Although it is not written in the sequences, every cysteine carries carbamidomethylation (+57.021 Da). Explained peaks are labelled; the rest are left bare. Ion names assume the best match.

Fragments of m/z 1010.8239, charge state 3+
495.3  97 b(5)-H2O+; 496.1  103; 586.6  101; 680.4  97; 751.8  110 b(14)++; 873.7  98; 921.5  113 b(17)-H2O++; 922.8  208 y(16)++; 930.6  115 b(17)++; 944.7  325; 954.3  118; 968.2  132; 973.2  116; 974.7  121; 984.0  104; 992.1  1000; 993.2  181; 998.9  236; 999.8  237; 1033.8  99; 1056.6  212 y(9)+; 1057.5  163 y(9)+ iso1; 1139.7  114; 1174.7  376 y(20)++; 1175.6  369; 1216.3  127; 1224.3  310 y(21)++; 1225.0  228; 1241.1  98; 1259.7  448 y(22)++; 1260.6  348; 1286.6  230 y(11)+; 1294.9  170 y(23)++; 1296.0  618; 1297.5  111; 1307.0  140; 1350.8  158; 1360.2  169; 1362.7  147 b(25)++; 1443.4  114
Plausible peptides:
* EALQAAVANYRGEELEDDHEEGALICK: 0.90
Modifications: only the fixed ones | Formula: C127H200N36O48S | Theoretical neutral mass: 3029.4036 Da | Error: +15.2 ppm | Matched intensity: 32% | Backbone bonds with an ion: 10 of 26 | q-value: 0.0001 | Measured neutral mass: 3029.450 Da | Residues the ladder does not order: E1-Q4, A8-R11, G12-E14, L15-E16, H19-I25, C26-K27

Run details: Label-free quantitative proteomics of the free-living diazotroph Azotobacter chroococcum grown under nitrogen-fixing (diazotrophic) and/or phosphorus-mobilizing conditions. Cells were sampled at matched growth and consumption rates to compare proteome changes between conditions. The dataset was later reanalysed to test how statistical methods affect functional enrichment. Sample conditions: organism: Azotobacter chroococcum; strain: NCIMB 8003; material: cells. Digested with trypsin. The mass spectrometer used was Orbitrap Fusion, with CID as the fragmentation method. Expect fragment mass errors of up to 0.5 m/z.